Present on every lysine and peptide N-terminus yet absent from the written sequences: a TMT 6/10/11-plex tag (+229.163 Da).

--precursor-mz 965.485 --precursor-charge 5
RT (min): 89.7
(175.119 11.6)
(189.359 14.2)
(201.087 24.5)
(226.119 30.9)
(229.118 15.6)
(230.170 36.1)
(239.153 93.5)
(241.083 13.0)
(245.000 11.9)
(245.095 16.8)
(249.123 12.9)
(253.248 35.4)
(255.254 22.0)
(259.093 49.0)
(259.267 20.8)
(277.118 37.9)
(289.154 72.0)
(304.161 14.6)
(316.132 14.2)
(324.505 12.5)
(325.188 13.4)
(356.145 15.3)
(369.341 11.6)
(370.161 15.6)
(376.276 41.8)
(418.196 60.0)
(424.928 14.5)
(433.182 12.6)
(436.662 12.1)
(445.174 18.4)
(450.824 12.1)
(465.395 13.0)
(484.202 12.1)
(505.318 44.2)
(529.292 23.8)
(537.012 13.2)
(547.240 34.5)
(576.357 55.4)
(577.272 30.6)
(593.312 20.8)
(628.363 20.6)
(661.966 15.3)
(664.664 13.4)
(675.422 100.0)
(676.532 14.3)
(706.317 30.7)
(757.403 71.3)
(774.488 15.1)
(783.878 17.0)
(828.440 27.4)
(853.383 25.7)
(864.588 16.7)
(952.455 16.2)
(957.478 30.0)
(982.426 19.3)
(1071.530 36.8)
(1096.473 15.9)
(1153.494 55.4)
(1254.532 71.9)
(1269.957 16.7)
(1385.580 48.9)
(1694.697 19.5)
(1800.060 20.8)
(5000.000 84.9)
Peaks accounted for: y1 +K at 376.28, y2 +E at 505.32, y3 +A at 576.36, y4 +V at 675.42, y5 +V at 774.49, b3 +QGN at 529.29, b4 +V at 628.36, b5 +E at 757.40, b6 +A at 828.44, b7 +E at 957.48, b8 +N at 1071.53, int. PM[Oxidation]A at 316.13, int. PQV at 325.19, int. EPE at 356.15, int. PM[Oxidation]AE at 445.17, int. PEEQ at 484.20, tag ion at 230.17
Peptide matches:
- QGNVEAENLTVENPQVEETPM[Oxidation]AEPEEQLAEEALNAVVAEK [good, 90%]
Formula: C199[13C]8H334N50[15N]2O77S
Calculated monoisotopic mass: 4822.3748 Da
Cleavages seen: 11 of 39
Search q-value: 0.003
From protein: MBD domain-containing protein (KIW84_077030, A0A9D5A341)
Residues: 593-632
Neutral mass: 4822.389 Da

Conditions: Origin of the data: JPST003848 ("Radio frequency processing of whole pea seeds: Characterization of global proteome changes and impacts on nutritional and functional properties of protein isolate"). The specimen is from Lathyrus oleraceus subsp. oleraceus. Proteins were digested with trypsin. The measurements were made on Q Exactive.